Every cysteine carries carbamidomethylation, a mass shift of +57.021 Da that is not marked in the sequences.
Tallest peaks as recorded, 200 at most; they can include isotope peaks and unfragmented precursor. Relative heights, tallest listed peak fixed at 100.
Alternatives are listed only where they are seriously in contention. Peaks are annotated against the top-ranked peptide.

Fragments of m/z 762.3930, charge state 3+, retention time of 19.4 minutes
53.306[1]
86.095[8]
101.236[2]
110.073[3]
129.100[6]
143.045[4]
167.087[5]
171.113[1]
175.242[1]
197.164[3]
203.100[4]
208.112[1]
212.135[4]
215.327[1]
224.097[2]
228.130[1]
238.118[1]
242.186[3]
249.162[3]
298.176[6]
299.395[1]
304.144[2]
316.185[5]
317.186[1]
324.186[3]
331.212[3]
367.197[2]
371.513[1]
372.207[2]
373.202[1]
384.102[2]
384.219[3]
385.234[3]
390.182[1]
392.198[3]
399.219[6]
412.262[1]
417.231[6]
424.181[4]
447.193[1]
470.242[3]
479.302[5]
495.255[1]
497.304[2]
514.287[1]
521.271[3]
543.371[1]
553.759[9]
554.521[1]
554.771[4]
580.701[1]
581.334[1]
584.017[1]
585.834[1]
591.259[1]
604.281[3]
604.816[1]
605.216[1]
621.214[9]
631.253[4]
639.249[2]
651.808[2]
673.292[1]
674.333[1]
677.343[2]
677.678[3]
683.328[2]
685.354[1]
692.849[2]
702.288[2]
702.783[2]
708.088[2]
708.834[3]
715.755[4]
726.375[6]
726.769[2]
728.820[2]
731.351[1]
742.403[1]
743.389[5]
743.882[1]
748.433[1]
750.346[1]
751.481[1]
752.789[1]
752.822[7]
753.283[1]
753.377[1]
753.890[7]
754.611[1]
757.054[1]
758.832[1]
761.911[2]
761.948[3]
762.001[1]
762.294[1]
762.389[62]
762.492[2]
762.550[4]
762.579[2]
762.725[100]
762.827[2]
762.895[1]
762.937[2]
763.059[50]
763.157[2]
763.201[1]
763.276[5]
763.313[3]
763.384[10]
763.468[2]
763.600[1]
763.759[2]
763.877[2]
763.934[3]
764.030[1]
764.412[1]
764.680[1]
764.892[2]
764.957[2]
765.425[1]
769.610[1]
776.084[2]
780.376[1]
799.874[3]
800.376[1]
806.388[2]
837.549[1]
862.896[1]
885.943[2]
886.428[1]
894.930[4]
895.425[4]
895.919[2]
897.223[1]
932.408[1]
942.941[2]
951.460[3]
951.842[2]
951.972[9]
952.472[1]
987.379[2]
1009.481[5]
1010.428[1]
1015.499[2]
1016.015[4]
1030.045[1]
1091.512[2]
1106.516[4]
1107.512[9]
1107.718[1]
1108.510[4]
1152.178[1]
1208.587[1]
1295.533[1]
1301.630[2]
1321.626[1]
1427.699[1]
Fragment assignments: no ion series assigned
Proposed peptide: unassigned
Observed mass: 2284.157 Da

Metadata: The peptides come from proteins digested with trypsin. The data were collected using CID fragmentation.